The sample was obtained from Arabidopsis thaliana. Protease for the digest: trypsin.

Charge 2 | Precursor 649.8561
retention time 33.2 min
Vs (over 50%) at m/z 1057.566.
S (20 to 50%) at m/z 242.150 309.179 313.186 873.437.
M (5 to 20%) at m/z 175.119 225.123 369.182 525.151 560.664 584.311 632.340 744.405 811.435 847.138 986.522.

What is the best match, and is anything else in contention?
LQALEQQAELR
Conf.: secure, 99%
Lower-ranked matches: none found

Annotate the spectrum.
175.119 [y1+ +R]; 744.405 [y6+]; 873.437 [y7+ +E]; 986.522 [y8+ +L]; 1057.566 [y9+ +A]; 242.150 [b2+ +LQ]; 313.186 [b3+ +A]; 811.435 [b7+]; 584.311 [y10-H2O++]; 225.123 [b2-NH3+]